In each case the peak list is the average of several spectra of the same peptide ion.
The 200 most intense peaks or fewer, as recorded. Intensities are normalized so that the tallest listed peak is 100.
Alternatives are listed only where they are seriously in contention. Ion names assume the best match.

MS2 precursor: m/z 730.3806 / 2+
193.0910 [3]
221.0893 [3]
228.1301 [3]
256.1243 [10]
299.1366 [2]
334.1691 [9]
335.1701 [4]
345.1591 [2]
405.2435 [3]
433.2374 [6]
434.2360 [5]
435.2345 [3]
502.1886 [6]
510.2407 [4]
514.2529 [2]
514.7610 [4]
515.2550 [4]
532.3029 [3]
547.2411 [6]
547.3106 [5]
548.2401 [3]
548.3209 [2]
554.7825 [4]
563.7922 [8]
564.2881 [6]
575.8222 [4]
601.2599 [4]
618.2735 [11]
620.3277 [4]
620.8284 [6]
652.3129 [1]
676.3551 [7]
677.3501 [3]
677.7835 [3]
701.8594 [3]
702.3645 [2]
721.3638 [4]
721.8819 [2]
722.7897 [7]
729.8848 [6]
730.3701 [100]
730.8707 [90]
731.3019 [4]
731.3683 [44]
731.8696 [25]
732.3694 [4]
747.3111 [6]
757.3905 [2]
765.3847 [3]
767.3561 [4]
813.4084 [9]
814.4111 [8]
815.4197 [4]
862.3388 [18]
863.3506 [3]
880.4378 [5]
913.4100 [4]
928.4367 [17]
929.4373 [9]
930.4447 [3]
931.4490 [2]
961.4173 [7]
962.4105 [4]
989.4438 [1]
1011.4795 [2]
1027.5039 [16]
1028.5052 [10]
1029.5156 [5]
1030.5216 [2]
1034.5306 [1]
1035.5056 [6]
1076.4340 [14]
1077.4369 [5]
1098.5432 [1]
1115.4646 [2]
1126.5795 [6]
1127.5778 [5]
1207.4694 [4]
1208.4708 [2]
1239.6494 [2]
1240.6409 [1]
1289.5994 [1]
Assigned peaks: 193.0910 (a2), 221.0893 (b2), 334.1691 (b3), 335.1701 (b3 isotope), 405.2435 (a4), 433.2374 (b4), 514.2529 (y9^2+), 532.3029 (b5), 547.3106 (y5), 548.3209 (y5 isotope), 554.7825 (y10-H2O^2+), 563.7922 (y10^2+), 564.2881 (y10^2+ isotope), 620.3277 (y11^2+), 676.3551 (y6), 677.3501 (y6 isotope), 701.8594 (y12^2+), 702.3645 (y12^2+ isotope), 721.3638 (prec-H2O^2+), 730.3701 (prec^2+), 730.8707 (prec^2+ isotope), 731.3683 (prec^2+ 2nd isotope), 731.8696 (prec^2+ 3rd isotope), 813.4084 (y7), 814.4111 (y7 isotope), 815.4197 (y7 2nd isotope), 913.4100 (b8), 928.4367 (y8), 929.4373 (y8 isotope), 930.4447 (y8 2nd isotope), 931.4490 (y8 3rd isotope), 1027.5039 (y9), 1028.5052 (y9 isotope), 1029.5156 (y9 2nd isotope), 1030.5216 (y9 3rd isotope), 1126.5795 (y10), 1127.5778 (y10 isotope), 1239.6494 (y11), 1240.6409 (y11 isotope)
Interpretation: GYLVVDHELATSR
Estimated confidence: very high, 99%
Elemental formula: C64H102N18O21
Explained intensity: 69%
Bond coverage: 8 of 12
Residues whose order the peaks leave open: L9-R13

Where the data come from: The sample was taken from Zea mays. Note that fragmentation was by CID.